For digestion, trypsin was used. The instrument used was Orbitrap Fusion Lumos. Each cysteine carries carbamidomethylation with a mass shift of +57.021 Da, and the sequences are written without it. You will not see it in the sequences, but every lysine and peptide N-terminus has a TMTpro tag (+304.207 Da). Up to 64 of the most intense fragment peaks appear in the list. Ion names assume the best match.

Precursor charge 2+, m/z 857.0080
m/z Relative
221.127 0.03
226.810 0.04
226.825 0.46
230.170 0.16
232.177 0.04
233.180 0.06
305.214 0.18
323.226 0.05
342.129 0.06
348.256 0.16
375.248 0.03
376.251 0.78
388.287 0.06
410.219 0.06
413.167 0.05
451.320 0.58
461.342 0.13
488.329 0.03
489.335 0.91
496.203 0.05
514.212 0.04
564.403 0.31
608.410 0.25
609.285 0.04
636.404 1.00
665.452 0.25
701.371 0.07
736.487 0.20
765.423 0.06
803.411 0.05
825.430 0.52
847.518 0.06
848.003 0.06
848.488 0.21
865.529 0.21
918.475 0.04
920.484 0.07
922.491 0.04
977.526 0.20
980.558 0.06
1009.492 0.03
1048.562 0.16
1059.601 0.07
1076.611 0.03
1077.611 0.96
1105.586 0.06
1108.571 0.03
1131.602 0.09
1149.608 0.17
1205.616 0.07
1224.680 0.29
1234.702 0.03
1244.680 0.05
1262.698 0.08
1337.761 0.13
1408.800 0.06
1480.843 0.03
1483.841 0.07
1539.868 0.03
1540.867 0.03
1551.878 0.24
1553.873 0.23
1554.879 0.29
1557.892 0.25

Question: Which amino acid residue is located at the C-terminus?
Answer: Lysine [K].

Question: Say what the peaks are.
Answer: 451.320 (y1 +K) | 564.403 (y2 +L) | 665.452 (y3 +T) | 736.487 (y4 +A) | 865.529 (y5 +E) | 980.558 (y6 +D) | 1077.611 (y7 +P) | 1224.680 (y8 +F) | 1337.761 (y9 +L) | 376.251 (b1 +A) | 489.335 (b2 +L) | 636.404 (b3 +F) | 848.488 (b5 +PD) | 977.526 (b6 +E) | 1048.562 (b7 +A) | 1149.608 (b8 +T) | 1262.698 (b9 +L) | 847.518 (y5-H2O) | 1059.601 (y7-H2O) | 1131.602 (b8-H2O) | 1244.680 (b9-H2O) | 348.256 (a1) | 461.342 (a2) | 608.410 (a3) | 1234.702 (a9) | 848.003 (precursor-H2O++) | 342.129 (PDE internal) | 413.167 (PDEA internal) | 514.212 (PDEAT internal) | 305.214 (cleaved tag)

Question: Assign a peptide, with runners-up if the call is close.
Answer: ALFPDEATLK 99%

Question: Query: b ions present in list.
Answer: b1, b2, b3, b5, b6, b7, b8 and b9.

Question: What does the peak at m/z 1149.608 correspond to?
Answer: The peak at m/z 1149.608 is b8: the first 8 residues (ALFPDEAT), charge 1+.

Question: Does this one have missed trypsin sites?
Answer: No, none.